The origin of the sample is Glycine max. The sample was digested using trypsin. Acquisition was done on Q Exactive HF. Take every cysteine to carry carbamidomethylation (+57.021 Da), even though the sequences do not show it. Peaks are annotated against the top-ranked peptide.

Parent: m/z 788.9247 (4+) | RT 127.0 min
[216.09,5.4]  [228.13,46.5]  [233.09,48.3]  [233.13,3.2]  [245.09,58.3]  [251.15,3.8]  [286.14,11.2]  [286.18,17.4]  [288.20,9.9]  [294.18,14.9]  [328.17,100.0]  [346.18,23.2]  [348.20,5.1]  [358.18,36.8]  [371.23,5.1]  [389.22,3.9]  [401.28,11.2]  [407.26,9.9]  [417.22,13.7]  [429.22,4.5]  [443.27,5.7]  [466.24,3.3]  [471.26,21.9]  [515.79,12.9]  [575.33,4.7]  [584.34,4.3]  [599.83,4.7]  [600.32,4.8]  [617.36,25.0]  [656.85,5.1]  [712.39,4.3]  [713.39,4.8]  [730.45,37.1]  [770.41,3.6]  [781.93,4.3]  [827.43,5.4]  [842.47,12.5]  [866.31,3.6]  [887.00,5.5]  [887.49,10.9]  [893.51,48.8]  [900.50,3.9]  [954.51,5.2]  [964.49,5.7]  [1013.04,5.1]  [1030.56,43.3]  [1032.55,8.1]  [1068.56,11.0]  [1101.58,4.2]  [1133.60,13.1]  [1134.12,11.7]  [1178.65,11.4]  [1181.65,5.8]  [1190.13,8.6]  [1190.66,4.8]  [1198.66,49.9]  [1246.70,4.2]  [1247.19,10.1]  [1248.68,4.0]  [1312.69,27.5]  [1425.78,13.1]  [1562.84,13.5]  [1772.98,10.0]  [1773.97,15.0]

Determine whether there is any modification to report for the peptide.
Yes, it has oxidation on M6.

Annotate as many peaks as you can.
228.13: LN internal | 233.09: b(2) | 245.09: PM[Oxidation] internal | 251.15: IH internal | 286.18: TLA internal | 288.20: y(2) | 328.17: b(3)-H2O | 346.18: b(3) | 348.20: HPI internal | 358.18: PM[Oxidation]L internal | 389.22: a(4) | 401.28: y(3) | 417.22: b(4) | 429.22: LAPM[Oxidation] internal | 471.26: PM[Oxidation]LL internal | 515.79: y(8)^2 | 575.33: PIHLN internal | 584.34: PM[Oxidation]LLL internal | 599.83: y(10)^2 | 600.32: y(5)-NH3 | 617.36: y(5) | 656.85: y(11)^2 | 713.39: y(12)^2 | 730.45: y(6) | 781.93: y(13)^2 | 887.00: y(15)^2 | 893.51: y(7) | 1030.56: y(8) | 1068.56: y(18)-NH3^2 | 1133.60: y(19)^2 | 1190.13: y(20)^2 | 1198.66: y(10) | 1246.70: y(21)^2 | 1312.69: y(11) | 1425.78: y(12) | 1562.84: y(13) | 1772.98: y(15) | 1773.97: y(15) M+1

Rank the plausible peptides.
- MTLAPM[Oxidation]LLLENHPIHLNPAHYISEIIR | 0.99